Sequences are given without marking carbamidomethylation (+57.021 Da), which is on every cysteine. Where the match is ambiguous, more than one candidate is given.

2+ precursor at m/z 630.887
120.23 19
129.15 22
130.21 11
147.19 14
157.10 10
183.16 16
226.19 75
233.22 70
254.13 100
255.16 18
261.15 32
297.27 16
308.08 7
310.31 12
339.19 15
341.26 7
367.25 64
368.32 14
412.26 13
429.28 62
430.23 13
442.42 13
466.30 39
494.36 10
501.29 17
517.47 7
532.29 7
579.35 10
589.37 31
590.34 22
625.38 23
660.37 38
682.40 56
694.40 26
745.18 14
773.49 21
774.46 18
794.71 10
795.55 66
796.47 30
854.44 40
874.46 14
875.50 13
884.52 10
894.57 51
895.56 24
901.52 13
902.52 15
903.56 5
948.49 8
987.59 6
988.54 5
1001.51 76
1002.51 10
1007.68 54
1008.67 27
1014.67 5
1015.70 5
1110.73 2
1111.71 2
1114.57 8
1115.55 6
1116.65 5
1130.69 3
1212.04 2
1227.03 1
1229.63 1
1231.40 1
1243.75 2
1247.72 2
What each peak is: b_2 254.13, a_2 226.19, y_8 795.55, b_3 367.25, y_4 429.28, y_7 682.40, y_10 1007.68, y_9 894.57, b_4 466.30, y_8 iso1 796.47, y_10 iso1 1008.67, y_9 iso1 895.56, y_6 625.38, y_1-18 129.15, a_3 339.19, b_3 iso1 368.32, y_1 147.19, y_4-17 412.26, y_4 iso1 430.23, b_5 579.35, b_11 1114.57, b_11 iso1 1115.55
Candidate peptides:
  (+26.02)-NILVIGPVPGQK (confidence 0.90)
Modified residues: an acetaldehyde adduct on the N-terminus; Calculated monoisotopic mass: 1259.7602 Da; Matched intensity: 53%; Bonds covered: 7 of 11; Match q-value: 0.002; Measured neutral mass: 1259.759 Da; Residues the ladder does not order: N1-I2, P7-V8, P9-Q11

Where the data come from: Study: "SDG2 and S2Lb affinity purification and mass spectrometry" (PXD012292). Organism(s): Arabidopsis thaliana. The digestion used trypsin. Instrument = Orbitrap Fusion. MS2 resolution: low (0.5 m/z tolerance).